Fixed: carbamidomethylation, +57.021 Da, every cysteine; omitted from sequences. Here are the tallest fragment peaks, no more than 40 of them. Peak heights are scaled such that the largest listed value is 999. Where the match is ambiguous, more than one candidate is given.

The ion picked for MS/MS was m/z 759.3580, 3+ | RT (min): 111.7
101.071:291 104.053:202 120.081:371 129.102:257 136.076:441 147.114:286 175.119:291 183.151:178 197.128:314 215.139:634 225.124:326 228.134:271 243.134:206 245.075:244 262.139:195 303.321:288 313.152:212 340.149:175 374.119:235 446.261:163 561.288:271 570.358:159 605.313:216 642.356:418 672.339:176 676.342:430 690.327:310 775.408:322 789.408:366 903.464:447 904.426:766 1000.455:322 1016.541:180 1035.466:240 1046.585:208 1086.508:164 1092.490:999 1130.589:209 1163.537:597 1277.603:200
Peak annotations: 1092.490 (y10), 904.426 (y8), 215.139 (a2), 1163.537 (y11), 789.408 (y7), 225.124 (b2-H2O), 1000.455 (b9), 690.327 (y6), 101.071 (Q immonium), 147.114 (y1), 561.288 (y5), 129.102 (y1-H2O), 245.075 (int(ED)), 1035.466 (y9), 313.152 (int(PSQ)), 243.134 (b2), 104.053 (M immonium), 262.139 (y2), 340.149 (b3-H2O), 446.261 (y4)
Suggested sequence: EIDPSQTTQLAGMDVEDALDK
ID confidence: 99%
Competing matches: none close
Mods: none
Chemical formula: C94H154N24O39S
Precursor error: -0.2 ppm
Explained intensity: 56%
Cleavages seen: 12 of 20
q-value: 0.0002
Neutral mass: 2275.052 Da

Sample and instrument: The peptides result from digestion with trypsin. Acquired with HCD fragmentation.